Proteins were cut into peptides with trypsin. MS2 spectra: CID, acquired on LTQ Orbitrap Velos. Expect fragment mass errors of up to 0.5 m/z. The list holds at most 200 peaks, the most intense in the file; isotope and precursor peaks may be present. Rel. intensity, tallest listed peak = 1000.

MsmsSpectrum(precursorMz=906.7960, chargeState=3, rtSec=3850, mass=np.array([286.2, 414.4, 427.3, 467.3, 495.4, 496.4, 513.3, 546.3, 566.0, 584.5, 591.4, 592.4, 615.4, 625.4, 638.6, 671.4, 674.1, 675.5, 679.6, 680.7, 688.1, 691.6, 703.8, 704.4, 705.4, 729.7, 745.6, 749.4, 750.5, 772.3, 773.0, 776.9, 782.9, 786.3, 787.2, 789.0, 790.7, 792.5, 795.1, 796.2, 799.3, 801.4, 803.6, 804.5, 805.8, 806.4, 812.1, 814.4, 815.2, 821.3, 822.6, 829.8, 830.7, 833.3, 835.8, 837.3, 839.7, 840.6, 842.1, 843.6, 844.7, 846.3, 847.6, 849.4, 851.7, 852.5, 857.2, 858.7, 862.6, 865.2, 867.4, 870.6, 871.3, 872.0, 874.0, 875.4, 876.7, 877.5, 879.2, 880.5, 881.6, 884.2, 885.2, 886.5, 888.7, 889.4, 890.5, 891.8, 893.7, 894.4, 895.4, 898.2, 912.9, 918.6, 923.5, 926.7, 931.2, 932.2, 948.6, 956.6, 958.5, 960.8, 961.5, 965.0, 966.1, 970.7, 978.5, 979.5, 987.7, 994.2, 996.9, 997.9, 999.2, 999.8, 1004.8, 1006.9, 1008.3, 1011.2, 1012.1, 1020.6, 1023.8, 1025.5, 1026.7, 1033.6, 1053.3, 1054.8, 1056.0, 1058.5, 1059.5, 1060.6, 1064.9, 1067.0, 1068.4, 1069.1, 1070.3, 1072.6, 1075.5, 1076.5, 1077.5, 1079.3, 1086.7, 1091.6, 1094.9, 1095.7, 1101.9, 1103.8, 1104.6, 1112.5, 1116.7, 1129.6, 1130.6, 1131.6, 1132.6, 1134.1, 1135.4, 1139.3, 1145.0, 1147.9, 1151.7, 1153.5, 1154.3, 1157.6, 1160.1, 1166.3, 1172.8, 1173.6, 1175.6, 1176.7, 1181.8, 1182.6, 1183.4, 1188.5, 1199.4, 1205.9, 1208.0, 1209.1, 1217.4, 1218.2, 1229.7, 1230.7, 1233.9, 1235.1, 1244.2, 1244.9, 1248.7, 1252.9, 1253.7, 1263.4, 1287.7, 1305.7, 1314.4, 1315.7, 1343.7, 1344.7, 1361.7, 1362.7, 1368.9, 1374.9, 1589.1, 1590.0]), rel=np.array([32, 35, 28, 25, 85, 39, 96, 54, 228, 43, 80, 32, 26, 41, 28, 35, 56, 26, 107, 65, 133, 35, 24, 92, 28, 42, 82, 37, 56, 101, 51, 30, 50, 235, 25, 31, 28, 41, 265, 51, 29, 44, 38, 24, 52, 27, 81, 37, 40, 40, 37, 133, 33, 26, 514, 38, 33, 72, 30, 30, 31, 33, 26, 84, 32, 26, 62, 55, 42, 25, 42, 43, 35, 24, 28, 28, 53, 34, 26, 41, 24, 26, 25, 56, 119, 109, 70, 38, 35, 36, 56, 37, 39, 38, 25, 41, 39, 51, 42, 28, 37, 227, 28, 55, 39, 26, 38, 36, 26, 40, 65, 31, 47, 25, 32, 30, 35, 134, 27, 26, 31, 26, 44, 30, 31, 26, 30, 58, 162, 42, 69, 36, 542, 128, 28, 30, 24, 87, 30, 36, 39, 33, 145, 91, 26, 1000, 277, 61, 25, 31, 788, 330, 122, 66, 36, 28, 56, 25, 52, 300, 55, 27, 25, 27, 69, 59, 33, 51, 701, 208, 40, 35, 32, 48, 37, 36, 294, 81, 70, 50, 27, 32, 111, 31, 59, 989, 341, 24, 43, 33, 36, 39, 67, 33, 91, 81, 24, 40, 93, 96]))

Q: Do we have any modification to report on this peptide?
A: No.

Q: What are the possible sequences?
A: TIAAGVANTGGYVWKVPDDVLGGGDGTK
How sure: 0.99

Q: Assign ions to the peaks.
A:
y7: 591.4
y8: 704.4
y12: 1130.6
y12++: 566.0
y14++: 679.6
y15++: 772.3
y19++: 960.8
y20++: 1011.2
y21++: 1068.4
y22++: 1103.8
y23++: 1153.5
y24++: 1181.8
y25++: 1217.4
y25+++: 812.1
y26++: 1252.9
y26+++: 835.8
b3: 286.2
b6: 513.3
b9: 799.3
b12: 1076.5
b13: 1175.6
b14: 1361.7
b15++: 745.6
b16: 1589.1
b16++: 795.1
b6-H2O: 495.4
b6-H2O 13C: 496.4
y7 13C: 592.4
y8 13C: 705.4
b12 13C: 1077.5
y12 13C: 1131.6
b14 13C: 1362.7
b16 13C: 1590.0

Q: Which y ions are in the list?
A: y7, y8, y12, y14, y15, y19, y20, y21, y22, y23, y24, y25 and y26.

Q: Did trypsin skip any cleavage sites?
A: It contains 1, located after K15.